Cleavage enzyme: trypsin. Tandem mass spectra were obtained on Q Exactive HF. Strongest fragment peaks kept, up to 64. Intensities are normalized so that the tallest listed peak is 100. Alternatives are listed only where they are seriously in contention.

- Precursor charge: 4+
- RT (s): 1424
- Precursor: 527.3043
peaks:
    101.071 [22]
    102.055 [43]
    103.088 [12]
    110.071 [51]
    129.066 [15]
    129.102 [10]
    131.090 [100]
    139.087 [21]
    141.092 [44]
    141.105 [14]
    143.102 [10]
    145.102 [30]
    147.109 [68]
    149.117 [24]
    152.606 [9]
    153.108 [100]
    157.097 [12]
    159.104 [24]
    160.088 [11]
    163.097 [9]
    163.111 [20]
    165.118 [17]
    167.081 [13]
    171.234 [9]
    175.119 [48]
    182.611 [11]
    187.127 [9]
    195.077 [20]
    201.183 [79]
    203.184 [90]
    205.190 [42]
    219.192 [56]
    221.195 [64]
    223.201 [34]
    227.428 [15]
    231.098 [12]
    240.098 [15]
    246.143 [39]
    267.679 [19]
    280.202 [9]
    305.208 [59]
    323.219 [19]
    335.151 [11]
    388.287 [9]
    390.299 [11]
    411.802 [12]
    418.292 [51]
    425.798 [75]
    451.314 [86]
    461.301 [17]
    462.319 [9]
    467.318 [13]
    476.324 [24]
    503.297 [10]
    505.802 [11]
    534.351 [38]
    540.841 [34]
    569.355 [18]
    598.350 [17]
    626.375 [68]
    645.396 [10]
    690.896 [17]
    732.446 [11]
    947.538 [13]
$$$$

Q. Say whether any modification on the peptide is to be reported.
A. Yes, list an iTRAQ 8-plex tag on the N-terminus, an iTRAQ 8-plex tag on K2, oxidation on M9 and an iTRAQ 8-plex tag on K10.

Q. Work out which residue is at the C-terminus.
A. Lysine (K).

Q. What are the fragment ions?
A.
immonium Q: 101.07
immonium E: 102.06
whole tag: 305.21
a1: 390.30
b1: 418.29
b2++: 425.80
y1: 451.31
b3-H2O++: 467.32
b3++: 476.32
y2-CH4SO: 534.35
b4++: 540.84
b5++: 569.36
y2: 598.35
b6++: 626.38
b7++: 690.90

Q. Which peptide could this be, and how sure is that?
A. [iTRAQ8plex]-LK[iTRAQ8plex]TEGNEQM[Oxidation]K[iTRAQ8plex]
Confidence in the match: confident, 99%

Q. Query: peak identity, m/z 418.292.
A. The identity of the m/z 418.292 peak is b1: the first residue (L), charge 1+.